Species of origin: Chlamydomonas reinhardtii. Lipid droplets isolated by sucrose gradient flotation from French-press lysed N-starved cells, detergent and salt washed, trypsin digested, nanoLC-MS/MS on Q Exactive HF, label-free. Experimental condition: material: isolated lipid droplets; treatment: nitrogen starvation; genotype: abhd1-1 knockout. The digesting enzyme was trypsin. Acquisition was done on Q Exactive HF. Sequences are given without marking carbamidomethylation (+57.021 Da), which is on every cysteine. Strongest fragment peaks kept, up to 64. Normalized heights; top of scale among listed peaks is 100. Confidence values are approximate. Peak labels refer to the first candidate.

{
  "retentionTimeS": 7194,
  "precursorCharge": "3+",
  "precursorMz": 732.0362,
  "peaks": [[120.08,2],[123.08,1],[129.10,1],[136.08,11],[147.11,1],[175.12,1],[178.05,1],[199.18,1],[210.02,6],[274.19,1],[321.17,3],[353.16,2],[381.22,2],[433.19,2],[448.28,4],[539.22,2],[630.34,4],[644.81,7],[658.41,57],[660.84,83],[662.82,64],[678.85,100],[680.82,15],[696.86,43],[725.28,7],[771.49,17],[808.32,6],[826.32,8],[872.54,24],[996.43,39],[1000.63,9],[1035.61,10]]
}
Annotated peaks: 147.11 is y1; 448.28 is y4; 658.41 is y6; 771.49 is y7; 872.54 is y8; 1035.61 is y9; 353.16 is b3; 539.22 is b5; 725.28 is b7; 826.32 is b8; 996.43 is b10; 129.10 is y1-H2O; 808.32 is b8-H2O; 136.08 is immonium Y
Best match: TNHADADTLGYYTLPLSTLK
P(correct): 0.99
PTMs: none; Chemical formula: C98H152N24O33; Calculated mass: 2193.0954 Da; Precursor mass error: -3.9 ppm; Intensity explained: 35%; Cleavages seen: 11 of 19; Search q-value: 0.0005; Species: Chlamydomonas reinhardtii; Measured neutral mass: 2193.087 Da